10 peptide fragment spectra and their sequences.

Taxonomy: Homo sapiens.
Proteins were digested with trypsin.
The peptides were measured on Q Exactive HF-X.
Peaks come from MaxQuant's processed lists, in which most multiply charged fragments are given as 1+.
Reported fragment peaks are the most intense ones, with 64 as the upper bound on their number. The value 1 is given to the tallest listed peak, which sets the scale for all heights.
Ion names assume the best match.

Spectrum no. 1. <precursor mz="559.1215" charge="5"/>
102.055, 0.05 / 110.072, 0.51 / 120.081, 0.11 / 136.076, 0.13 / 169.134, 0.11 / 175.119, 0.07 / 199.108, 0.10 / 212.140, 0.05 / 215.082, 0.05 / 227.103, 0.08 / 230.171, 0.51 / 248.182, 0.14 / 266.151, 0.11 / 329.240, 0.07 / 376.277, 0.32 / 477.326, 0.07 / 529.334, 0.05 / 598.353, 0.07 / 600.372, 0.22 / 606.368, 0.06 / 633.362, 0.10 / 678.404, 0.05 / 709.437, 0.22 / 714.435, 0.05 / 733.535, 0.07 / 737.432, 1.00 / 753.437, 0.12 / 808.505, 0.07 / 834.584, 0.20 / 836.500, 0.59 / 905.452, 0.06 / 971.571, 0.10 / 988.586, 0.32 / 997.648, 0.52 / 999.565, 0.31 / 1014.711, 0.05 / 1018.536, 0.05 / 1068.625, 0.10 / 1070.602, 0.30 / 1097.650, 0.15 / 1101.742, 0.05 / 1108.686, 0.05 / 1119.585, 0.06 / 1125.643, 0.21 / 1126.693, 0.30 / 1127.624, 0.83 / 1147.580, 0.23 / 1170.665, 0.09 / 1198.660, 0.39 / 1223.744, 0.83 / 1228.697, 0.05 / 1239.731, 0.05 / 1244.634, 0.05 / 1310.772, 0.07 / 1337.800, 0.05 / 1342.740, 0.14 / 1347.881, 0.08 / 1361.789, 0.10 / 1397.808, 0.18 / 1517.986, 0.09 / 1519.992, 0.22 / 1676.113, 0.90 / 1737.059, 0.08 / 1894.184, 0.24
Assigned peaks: {"737.432": "b4", "1223.744": "y6", "1127.624": "b8", "836.500": "b5", "997.648": "y4", "110.072": "Imm-H", "230.171": "whole tag", "1198.660": "b9", "376.277": "y1", "999.565": "b6", "1126.693": "y5", "1070.602": "b7", "709.437": "a4", "600.372": "b3", "834.584": "y3", "1397.808": "y8", "136.076": "Imm-Y", "971.571": "a6", "199.108": "int. PE-CO", "1170.665": "a9", "227.103": "int. PE", "1310.772": "y7", "598.353": "y13 3+", "733.535": "y2", "808.505": "a5", "102.055": "Imm-E", "1108.686": "y5-H2O", "529.334": "b2"}
Candidates, best first: {"[+229.1629]-LWAHVYAGAPVSSPEYTK[+229.1629]K[+229.1629]": "99%"}
Elemental formula: C123[13C]12H206N27[15N]3O33
Share of listed intensity explained: 64%
Bond coverage: 16 of 18

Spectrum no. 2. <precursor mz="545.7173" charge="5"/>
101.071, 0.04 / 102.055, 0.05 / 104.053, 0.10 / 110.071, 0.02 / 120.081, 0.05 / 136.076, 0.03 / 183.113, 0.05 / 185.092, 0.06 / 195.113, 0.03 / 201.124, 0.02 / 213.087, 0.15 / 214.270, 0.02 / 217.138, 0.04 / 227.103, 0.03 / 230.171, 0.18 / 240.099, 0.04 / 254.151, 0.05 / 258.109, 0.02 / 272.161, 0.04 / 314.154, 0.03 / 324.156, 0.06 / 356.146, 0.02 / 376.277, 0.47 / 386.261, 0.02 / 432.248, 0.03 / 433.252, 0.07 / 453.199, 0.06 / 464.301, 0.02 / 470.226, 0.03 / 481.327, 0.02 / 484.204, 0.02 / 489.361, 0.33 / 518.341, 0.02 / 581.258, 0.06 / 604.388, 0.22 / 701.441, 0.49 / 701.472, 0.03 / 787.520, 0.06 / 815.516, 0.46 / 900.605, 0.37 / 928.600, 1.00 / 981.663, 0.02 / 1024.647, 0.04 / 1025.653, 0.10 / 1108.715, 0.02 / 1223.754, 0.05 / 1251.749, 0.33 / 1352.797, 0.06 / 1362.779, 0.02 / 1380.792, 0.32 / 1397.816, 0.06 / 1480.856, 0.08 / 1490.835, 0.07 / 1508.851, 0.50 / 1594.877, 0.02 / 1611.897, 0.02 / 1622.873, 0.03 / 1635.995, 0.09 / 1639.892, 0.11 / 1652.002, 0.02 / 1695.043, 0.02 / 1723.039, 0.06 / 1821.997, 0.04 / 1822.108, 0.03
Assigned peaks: {"928.600": "b4", "1508.851": "b9", "701.441": "y4", "376.277": "y1", "815.516": "b3", "900.605": "a4", "489.361": "y2", "1251.749": "b7", "1380.792": "b8", "604.388": "y3", "230.171": "whole tag", "213.087": "int. PD", "1639.892": "b10", "104.053": "Imm-M", "1025.653": "b5", "1480.856": "a9", "1490.835": "b9-H2O", "185.092": "int. PD-CO", "1352.797": "a8", "787.520": "a3", "324.156": "int. PPE", "581.258": "int. PPEEQ", "453.199": "int. PPEE", "1223.754": "a7", "102.055": "Imm-E", "183.113": "int. IS-H2O", "254.151": "int. ISA-H2O", "101.071": "Imm-Q", "1821.997": "b12-H2O", "272.161": "int. ISA", "240.099": "int. EQ-H2O", "701.472": "b2", "195.113": "int. PP", "227.103": "int. PE", "1622.873": "b10-NH3", "356.146": "int. PEE", "258.109": "int. EQ", "201.124": "int. IS", "1362.779": "b8-H2O", "484.204": "int. PEEQ", "1611.897": "a10"}
Candidates, best first: {"[+229.1629]-NK[+229.1629]NLPPEEQMISALPDIK[+229.1629]": "99%"}
Elemental formula: C113[13C]12H209N26[15N]3O35S
Share of listed intensity explained: 89%
Bond coverage: 12 of 17

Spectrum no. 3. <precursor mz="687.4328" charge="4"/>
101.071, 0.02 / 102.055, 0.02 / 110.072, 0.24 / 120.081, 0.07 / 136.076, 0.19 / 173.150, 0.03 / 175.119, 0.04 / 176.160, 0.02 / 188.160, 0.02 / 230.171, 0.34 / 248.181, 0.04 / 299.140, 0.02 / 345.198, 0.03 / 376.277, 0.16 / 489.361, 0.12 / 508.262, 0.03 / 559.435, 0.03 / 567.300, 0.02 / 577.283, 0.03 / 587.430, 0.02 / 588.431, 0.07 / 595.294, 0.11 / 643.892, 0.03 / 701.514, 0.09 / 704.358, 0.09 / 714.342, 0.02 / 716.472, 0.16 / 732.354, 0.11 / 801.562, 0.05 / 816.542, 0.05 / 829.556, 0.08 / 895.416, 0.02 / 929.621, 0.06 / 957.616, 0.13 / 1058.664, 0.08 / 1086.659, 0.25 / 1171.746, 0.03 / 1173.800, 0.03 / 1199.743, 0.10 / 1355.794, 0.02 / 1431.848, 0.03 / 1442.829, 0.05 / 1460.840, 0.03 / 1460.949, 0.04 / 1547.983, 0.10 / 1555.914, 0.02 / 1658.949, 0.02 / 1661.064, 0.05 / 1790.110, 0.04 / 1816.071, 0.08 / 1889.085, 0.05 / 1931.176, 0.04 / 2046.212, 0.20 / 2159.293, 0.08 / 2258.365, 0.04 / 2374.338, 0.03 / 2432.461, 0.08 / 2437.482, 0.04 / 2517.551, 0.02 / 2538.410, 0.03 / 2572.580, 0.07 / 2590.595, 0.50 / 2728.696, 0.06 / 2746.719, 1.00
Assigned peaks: {"2746.719": "prec", "230.171": "whole tag", "1086.659": "b5", "2046.212": "b12", "716.472": "b2", "376.277": "y1", "957.616": "b4", "489.361": "y2", "1199.743": "b6", "1547.983": "y10", "701.514": "y4", "829.556": "b3", "1058.664": "a5", "2159.293": "b13", "588.431": "y3", "929.621": "a4", "816.542": "y5", "1442.829": "b9-H2O", "1661.064": "y11", "801.562": "a3", "1790.110": "y12", "2258.365": "b14", "1931.176": "b11", "1460.949": "y9", "1171.746": "a6", "643.892": "b7 2+", "559.435": "a1", "1173.800": "y6", "1460.840": "b9", "587.430": "b1", "1355.794": "b8-H2O", "102.055": "Imm-E", "101.071": "Imm-Q", "1555.914": "b10-H2O"}
Candidates, best first: {"[+229.1629]-K[+229.1629]ELQELSSSIK[+229.1629]DLVLK[+229.1629]": "99%"}
Elemental formula: C113[13C]16H224N24[15N]4O35
Share of listed intensity explained: 63%
Bond coverage: 14 of 15

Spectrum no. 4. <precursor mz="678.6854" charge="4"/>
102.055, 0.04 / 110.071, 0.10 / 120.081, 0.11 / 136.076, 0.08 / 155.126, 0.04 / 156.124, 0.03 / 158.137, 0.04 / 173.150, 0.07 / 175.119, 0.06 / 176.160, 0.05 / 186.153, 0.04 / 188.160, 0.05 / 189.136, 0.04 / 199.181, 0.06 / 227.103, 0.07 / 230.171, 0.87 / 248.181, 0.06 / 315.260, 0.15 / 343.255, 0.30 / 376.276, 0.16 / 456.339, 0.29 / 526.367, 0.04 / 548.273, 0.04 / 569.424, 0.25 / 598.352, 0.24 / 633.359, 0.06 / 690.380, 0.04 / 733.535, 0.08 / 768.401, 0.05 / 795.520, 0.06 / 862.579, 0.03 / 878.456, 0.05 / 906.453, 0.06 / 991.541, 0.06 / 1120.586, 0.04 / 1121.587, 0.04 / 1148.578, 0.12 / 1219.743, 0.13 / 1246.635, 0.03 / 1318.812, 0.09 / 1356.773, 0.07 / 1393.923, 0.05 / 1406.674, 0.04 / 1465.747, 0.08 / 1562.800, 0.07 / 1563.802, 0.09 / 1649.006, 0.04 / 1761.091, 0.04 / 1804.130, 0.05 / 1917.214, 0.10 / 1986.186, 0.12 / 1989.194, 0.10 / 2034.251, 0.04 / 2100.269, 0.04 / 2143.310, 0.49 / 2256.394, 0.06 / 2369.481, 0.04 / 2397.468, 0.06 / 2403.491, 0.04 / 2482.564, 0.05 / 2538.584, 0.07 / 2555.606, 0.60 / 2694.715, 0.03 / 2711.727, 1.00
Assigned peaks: {"2711.727": "prec", "230.171": "whole tag", "2143.310": "y13", "343.255": "b1", "456.339": "b2", "569.424": "b3", "376.276": "y1", "315.260": "a1", "1219.743": "y7", "1917.214": "y11", "1318.812": "y8", "733.535": "y2", "2256.394": "y14", "795.520": "b5", "1393.923": "b8", "1804.130": "y10", "2369.481": "y15", "102.055": "Imm-E", "862.579": "y3"}
Candidates, best first: {"[+229.1629]-IIIPEIQK[+229.1629]VSGNVEK[+229.1629]K[+229.1629]": "99%"}
Elemental formula: C113[13C]16H223N25[15N]4O32
Share of listed intensity explained: 56%
Bond coverage: 10 of 15

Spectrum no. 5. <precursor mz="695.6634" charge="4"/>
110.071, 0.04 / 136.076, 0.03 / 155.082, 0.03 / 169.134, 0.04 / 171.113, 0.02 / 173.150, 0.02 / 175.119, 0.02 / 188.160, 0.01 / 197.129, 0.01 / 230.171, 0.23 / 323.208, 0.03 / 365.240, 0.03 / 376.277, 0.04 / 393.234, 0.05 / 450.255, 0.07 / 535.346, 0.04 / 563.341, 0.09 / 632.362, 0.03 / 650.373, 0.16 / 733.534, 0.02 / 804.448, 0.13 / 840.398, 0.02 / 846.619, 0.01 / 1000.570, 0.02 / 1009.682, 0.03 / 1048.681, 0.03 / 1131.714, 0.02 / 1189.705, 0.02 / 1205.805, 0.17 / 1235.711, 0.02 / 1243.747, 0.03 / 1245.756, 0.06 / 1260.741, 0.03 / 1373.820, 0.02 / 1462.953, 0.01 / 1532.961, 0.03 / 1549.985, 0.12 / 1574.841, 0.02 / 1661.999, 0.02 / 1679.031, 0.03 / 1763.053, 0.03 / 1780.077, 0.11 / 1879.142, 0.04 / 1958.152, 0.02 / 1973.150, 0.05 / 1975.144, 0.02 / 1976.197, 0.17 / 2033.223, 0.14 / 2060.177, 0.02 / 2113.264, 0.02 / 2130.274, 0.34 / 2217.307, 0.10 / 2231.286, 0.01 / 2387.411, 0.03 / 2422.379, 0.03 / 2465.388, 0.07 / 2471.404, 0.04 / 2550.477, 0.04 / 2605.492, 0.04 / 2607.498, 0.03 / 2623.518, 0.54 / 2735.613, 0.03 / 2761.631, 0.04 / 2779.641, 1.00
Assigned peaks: {"2779.641": "prec", "2130.274": "y15", "230.171": "whole tag", "1976.197": "y13", "1205.805": "y6", "650.373": "b4", "2033.223": "y14", "804.448": "b6", "1549.985": "y9", "1780.077": "y11", "2217.307": "y16", "563.341": "b3", "450.255": "b2", "393.234": "b1", "376.277": "y1", "169.134": "int. PV-CO", "1879.142": "y12", "535.346": "a3", "1763.053": "y11-NH3", "136.076": "Imm-Y", "1009.682": "y4", "365.240": "a1", "632.362": "b4-H2O", "2387.411": "y18", "1679.031": "y10", "1532.961": "y9-NH3", "155.082": "int. PG", "733.534": "y2", "1574.841": "b13", "1000.570": "b8", "2113.264": "y15-NH3", "1661.999": "y10-NH3", "171.113": "int. GL", "846.619": "y3", "1462.953": "y8", "197.129": "int. PV"}
Candidates, best first: {"[+229.1629]-YGLSPGPVTESTRPVYLK[+229.1629]K[+229.1629]": "99%"}
Elemental formula: C120[13C]12H214N27[15N]3O34
Share of listed intensity explained: 72%
Bond coverage: 16 of 18

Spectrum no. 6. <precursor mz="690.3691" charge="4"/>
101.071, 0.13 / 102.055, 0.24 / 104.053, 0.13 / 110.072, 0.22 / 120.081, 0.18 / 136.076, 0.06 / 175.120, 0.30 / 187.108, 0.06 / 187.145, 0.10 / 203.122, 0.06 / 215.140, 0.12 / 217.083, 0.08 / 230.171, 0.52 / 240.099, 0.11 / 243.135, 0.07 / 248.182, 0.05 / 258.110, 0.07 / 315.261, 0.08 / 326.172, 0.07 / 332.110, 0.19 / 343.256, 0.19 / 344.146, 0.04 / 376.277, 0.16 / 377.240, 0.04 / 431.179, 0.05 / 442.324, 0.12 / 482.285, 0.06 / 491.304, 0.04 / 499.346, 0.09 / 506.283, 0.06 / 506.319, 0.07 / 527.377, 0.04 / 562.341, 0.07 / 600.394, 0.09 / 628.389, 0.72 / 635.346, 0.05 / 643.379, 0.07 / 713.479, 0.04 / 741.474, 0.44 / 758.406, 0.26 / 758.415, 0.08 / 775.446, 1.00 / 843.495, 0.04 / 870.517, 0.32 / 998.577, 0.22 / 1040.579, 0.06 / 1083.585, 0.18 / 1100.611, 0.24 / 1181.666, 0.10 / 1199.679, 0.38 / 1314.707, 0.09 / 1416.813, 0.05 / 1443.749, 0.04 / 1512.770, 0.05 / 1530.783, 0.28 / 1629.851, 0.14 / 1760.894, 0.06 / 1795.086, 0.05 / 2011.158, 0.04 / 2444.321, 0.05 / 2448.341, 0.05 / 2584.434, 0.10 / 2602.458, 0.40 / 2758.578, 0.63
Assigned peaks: {"775.446": "y6", "628.389": "b4", "230.171": "whole tag", "741.474": "b5", "1199.679": "y10", "870.517": "b6", "175.120": "y1", "1530.783": "y13", "1100.611": "y9", "102.055": "Imm-E", "998.577": "b7", "110.072": "Imm-H", "343.256": "b1", "332.110": "int. SED", "1083.585": "y9-NH3", "1629.851": "y14", "104.053": "Imm-M", "101.071": "Imm-Q", "442.324": "b2", "215.140": "int. EL-CO", "240.099": "int. EQ-H2O", "1181.666": "y10-H2O", "1314.707": "y11", "499.346": "b3", "600.394": "a4", "758.415": "y6-NH3", "315.261": "a1", "217.083": "int. SE", "258.110": "int. EQ", "326.172": "int. PLD", "243.135": "int. EL", "187.108": "int. VS", "482.285": "y4", "1760.894": "y15", "1512.770": "y13-H2O", "431.179": "int. VSED", "344.146": "int. EDV", "713.479": "a5", "1443.749": "y12"}
Candidates, best first: {"[+229.1629]-IVGELEQMVSEDVPLDHRVHAR": "99%"}
Elemental formula: C116[13C]4H197N34[15N]O37S
Share of listed intensity explained: 73%
Bond coverage: 16 of 21

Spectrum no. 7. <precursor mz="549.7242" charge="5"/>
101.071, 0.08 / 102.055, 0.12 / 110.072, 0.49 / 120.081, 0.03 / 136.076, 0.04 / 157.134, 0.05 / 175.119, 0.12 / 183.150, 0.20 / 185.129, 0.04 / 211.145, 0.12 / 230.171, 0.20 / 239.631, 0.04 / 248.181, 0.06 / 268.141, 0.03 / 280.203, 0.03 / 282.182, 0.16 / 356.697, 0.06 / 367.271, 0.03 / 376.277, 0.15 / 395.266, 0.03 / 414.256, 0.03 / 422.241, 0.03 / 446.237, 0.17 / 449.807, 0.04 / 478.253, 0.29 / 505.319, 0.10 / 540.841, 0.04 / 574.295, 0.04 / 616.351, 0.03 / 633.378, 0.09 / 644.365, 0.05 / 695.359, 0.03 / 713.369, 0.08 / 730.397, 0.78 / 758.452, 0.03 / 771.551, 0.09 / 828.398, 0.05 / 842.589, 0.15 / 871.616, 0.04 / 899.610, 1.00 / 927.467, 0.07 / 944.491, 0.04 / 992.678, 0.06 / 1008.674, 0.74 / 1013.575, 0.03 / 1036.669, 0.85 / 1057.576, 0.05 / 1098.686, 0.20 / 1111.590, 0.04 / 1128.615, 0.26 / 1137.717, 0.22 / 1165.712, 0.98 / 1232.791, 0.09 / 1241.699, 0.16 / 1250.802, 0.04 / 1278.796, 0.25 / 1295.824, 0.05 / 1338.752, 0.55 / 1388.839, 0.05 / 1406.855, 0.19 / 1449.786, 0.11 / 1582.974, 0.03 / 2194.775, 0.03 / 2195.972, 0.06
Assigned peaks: {"899.610": "b5", "1165.712": "b7", "1036.669": "b6", "730.397": "y6", "1008.674": "a6", "1338.752": "y12", "110.072": "Imm-H", "1128.615": "y10", "1278.796": "b8", "1137.717": "a7", "230.171": "whole tag", "183.150": "int. PL-CO", "1406.855": "b9", "446.237": "y4", "282.182": "int. PLA", "1241.699": "y11", "842.589": "b4", "175.119": "y1", "211.145": "int. PL", "102.055": "Imm-E", "1449.786": "y13-NH3", "771.551": "b3", "713.369": "y6-NH3", "101.071": "Imm-Q", "927.467": "y8-NH3", "356.697": "y6-H2O 2+", "1388.839": "b9-H2O", "157.134": "int. LA-CO", "1057.576": "y9", "828.398": "y7-NH3", "871.616": "a5", "1250.802": "a8", "185.129": "int. LA", "1111.590": "y10-NH3", "944.491": "y8", "395.266": "int. PLAI"}
Candidates, best first: {"[+229.1629]-K[+229.1629]LAAGHELQPLAIVDQRPSSR": "99%"}
Elemental formula: C115[13C]8H208N34[15N]2O34
Share of listed intensity explained: 83%
Bond coverage: 14 of 20

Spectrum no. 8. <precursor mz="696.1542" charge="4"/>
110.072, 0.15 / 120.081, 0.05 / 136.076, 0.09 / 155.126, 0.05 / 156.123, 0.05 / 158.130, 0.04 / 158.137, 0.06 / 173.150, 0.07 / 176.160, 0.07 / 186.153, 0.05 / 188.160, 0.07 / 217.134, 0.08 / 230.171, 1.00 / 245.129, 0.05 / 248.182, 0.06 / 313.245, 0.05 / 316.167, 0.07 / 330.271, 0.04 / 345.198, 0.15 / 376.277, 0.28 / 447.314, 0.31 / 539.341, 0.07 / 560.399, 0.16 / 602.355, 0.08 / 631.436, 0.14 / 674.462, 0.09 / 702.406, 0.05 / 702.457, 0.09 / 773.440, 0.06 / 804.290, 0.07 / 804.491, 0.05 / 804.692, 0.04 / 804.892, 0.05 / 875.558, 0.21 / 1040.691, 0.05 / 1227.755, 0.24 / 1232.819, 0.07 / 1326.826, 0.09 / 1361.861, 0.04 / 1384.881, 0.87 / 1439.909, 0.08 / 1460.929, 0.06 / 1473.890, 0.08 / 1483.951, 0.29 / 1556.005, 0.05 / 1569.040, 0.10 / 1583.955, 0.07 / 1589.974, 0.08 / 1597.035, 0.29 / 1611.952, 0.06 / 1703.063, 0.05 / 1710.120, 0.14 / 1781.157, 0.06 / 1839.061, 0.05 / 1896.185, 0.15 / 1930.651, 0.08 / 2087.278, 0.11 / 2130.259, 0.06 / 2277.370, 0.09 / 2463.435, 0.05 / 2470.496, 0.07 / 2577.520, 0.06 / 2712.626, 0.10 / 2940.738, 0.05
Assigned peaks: {"230.171": "whole tag", "376.277": "y1", "110.072": "Imm-H", "136.076": "Imm-Y", "1473.890": "b10", "602.355": "b4", "539.341": "y2", "773.440": "y4", "702.406": "y3", "1839.061": "b13"}
Candidates, best first: {"[+229.1629]-MGLALSSLNK[+229.1629]HVEAVAYYK[+229.1629]": "90%"}
Elemental formula: C119[13C]12H212N27[15N]3O33S
Share of listed intensity explained: 25%
Bond coverage: 7 of 18

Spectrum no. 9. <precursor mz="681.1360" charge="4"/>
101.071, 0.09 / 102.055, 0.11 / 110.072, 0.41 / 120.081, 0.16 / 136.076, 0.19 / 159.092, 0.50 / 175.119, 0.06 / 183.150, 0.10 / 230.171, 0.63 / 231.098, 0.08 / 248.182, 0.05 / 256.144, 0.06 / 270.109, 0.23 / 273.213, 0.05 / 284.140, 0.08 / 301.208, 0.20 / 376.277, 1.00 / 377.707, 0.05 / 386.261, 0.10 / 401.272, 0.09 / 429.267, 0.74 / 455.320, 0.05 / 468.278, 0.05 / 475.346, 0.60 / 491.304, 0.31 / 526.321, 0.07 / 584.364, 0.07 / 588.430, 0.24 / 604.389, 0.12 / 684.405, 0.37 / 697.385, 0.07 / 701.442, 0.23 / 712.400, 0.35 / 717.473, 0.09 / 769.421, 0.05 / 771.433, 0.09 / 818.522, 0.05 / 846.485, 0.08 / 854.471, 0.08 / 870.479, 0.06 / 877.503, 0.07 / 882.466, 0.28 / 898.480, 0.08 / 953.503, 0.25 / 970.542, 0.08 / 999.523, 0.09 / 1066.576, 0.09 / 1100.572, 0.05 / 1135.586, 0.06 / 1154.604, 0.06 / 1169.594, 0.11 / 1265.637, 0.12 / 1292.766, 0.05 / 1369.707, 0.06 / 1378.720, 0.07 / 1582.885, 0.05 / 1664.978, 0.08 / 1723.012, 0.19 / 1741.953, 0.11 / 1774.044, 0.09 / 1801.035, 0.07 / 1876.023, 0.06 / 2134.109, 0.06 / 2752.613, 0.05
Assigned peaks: {"376.277": "y1", "429.267": "b2", "230.171": "whole tag", "475.346": "y2", "159.092": "Imm-W", "684.405": "a4", "712.400": "b4", "588.430": "y3", "301.208": "b1", "136.076": "Imm-Y", "1723.012": "y11", "102.055": "Imm-E", "999.523": "b6", "401.272": "a2", "717.473": "y4", "101.071": "Imm-Q", "284.140": "int. PW", "898.480": "b5", "231.098": "int. ET", "584.364": "int. PK[+229.1629]E", "526.321": "b3", "2134.109": "b14", "256.144": "int. PW-CO", "455.320": "int. PK[+229.1629]", "273.213": "a1", "1582.885": "b9", "818.522": "y5"}
Candidates, best first: {"[+229.1629]-AQPWWTPK[+229.1629]ETGYTELVK[+229.1629]": "99%"}
Elemental formula: C120[13C]12H200N25[15N]3O33
Share of listed intensity explained: 60%
Bond coverage: 12 of 16

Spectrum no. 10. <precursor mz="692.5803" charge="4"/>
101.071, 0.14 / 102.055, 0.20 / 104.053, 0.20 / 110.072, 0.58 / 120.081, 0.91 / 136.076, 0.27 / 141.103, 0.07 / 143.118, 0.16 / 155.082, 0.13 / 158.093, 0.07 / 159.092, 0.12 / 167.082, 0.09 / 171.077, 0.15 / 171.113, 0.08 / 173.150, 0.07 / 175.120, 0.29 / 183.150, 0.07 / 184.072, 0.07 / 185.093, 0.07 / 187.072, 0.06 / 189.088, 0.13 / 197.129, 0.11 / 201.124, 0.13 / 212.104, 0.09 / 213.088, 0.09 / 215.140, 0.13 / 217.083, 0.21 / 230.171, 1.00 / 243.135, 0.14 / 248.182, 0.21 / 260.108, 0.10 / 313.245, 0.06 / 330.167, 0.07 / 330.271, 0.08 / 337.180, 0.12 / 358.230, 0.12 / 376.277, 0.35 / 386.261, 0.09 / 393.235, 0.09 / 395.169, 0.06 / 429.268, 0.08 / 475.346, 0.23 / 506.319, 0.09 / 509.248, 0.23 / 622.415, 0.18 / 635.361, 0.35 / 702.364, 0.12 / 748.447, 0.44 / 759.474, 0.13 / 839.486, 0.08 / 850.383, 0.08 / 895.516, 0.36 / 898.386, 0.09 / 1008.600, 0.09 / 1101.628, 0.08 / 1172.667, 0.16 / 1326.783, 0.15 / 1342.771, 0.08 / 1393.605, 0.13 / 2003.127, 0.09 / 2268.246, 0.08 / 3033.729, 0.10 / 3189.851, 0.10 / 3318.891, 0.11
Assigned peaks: {"230.171": "whole tag", "120.081": "Imm-F", "748.447": "b4", "895.516": "b5", "635.361": "b3", "175.120": "y1", "136.076": "Imm-Y", "509.248": "y5", "104.053": "Imm-M", "102.055": "Imm-E", "1393.605": "y17-CH4SO", "393.235": "b1", "506.319": "b2", "212.104": "int. PGG", "1008.600": "b6", "898.386": "y10", "158.093": "y1-NH3"}
Candidates, best first: {"[+229.1629]-YIELFLNSTPGGGSGM[+15.9949]GGSGMGGYGR": "85%"}
Elemental formula: C116[13C]4H184N31[15N]O39S2
Share of listed intensity explained: 45%
Bond coverage: 9 of 25